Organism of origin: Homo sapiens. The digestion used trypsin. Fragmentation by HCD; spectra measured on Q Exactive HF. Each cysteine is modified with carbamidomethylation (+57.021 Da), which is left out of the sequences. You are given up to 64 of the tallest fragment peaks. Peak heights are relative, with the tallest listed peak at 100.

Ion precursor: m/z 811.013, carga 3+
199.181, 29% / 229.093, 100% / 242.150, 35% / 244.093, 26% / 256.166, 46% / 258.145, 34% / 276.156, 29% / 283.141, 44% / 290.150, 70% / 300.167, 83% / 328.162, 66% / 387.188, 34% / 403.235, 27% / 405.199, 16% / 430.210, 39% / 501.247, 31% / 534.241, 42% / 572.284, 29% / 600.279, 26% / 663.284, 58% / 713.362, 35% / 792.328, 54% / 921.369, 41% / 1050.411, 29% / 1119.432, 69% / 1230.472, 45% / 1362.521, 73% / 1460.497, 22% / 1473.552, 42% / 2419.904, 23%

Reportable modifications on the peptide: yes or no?
Yes. Mods: phosphorylation on S13.

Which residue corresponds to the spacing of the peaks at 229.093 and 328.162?
The gap is 99.069, which matches valine (V), residue mass 99.068.

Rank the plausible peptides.
* GGNVFAALIQDQS[Phospho]EEEEEEEK (prob. 99%)

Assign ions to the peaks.
229.093 b(3)
242.150 internal IQ
244.093 internal QD
256.166 internal AAL
258.145 y(2)-H2O
276.156 y(2)
290.150 internal FAA
300.167 a(4)
328.162 b(4)
387.188 y(3)-H2O
403.235 internal FAAL
405.199 y(3)
534.241 y(4)
600.279 b(7)-NH3
663.284 y(5)
713.362 b(8)-NH3
792.328 y(6)
921.369 y(7)
1050.411 y(8)
1119.432 y(9)-H3PO4
1362.521 y(11)-H3PO4
1460.497 y(11)

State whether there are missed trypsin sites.
None present.

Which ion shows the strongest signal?
At m/z 229.093 the ion is b(3), which denotes the first 3 residues (GGN), charge 1+.

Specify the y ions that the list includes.
y2, y3, y4, y5, y6, y7, y8 and y11.